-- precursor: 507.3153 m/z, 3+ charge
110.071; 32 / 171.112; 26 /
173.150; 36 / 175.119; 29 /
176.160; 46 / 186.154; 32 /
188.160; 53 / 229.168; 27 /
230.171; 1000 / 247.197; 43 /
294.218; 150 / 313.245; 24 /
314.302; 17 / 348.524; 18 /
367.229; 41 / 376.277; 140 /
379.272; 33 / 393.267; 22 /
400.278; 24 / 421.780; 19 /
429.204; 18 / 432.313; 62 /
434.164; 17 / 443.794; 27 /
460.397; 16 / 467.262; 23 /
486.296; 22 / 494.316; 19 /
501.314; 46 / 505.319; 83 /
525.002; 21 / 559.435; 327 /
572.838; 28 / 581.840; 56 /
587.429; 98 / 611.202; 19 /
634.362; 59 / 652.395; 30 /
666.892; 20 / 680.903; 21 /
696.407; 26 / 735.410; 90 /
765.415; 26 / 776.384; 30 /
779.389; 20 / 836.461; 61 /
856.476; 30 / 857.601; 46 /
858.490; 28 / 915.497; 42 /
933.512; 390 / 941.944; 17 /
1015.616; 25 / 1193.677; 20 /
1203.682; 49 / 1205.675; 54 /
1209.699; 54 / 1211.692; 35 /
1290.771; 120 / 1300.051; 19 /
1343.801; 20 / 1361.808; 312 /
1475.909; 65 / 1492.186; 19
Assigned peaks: 376.277 (y1 +K(tmt)), 505.319 (y2 +E), 634.362 (y3 +E), 735.410 (y4 +T), 836.461 (y5 +T), 933.512 (y6 +P), 467.262 (y6 2+), 587.429 (b1 +(tmt)-K(tmt)), 294.218 (b1 2+), 393.267 (b3 2+ +PT), 443.794 (b4 2+ +T), 1015.616 (b5 +E), 572.838 (b6 2+ +E), 915.497 (y6-H2O), 559.435 (a1), 501.314 (parent-H2O 3+), 230.171 (tag ion)
What it could be:
- (tmt)-K(tmt)PTTEEK(tmt) (near certain)
Mods: a TMT 6/10/11-plex tag on the N-terminus, a TMT 6/10/11-plex tag on K1 and a TMT 6/10/11-plex tag on K7
Formula: C59[13C]12H121N12[15N]3O20
Intensity explained: 59%
Backbone bonds with an ion: 6 of 6
Stretches of unproven order: none

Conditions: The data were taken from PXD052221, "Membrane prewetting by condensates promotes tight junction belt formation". The origin of the sample is Canis lupus familiaris. Recorded for this sample: strain: MDCK-II. The enzyme used for digestion was trypsin. Instrument | Orbitrap Fusion Lumos.